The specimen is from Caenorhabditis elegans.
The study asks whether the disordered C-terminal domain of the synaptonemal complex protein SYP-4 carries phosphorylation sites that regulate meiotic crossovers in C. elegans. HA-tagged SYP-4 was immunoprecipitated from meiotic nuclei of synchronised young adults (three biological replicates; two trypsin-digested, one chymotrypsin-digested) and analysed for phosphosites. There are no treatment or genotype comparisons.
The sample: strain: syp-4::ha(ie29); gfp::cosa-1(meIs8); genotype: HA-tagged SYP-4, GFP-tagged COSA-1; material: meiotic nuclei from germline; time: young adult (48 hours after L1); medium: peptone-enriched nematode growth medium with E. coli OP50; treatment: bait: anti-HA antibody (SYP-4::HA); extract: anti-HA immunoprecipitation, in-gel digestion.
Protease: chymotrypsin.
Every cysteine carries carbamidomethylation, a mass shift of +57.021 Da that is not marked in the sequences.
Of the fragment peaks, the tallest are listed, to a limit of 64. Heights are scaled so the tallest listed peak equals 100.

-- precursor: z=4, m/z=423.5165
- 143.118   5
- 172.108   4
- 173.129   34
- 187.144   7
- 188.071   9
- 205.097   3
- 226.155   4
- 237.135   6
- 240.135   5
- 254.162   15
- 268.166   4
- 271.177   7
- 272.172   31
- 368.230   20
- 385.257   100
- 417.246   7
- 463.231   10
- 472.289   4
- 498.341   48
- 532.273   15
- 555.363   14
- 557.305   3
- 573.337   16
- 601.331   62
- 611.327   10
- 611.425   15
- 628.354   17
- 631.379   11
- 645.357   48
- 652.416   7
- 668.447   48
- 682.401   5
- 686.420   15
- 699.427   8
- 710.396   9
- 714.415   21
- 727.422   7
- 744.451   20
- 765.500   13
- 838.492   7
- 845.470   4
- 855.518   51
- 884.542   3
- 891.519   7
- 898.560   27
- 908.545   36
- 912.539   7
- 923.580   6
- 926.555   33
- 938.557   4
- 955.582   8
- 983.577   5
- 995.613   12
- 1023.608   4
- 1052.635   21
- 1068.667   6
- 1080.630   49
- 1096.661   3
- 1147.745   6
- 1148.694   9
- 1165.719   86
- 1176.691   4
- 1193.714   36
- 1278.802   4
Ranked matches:
* RSRVEVKAPGIIPRL 0.99
Precursor error: +0.2 ppm; Matched intensity: 61%; Backbone bonds with an ion: 8 of 14; Source protein: ATP synthase subunit alpha, mitochondrial (atp-1, Q9XXK1); Position in protein: 154-168; Species: Caenorhabditis elegans; Peptide ends: one end was not made by the enzyme
Fragment assignments: 254.162 is int. PR; 268.166 is int. PGI; 271.177 is y2-NH3; 368.230 is y3-NH3; 385.257 is y3; 498.341 is y4; 611.327 is b5-NH3; 611.425 is y5; 628.354 is b5; 668.447 is y6; 699.427 is a6; 710.396 is b6-NH3; 727.422 is b6; 765.500 is y7; 838.492 is b7-NH3; 855.518 is b7; 898.560 is a8; 908.545 is b8-H2O; 926.555 is b8; 995.613 is a9; 1023.608 is b9; 1052.635 is a10; 1080.630 is b10; 1165.719 is a11; 1176.691 is b11-NH3; 1193.714 is b11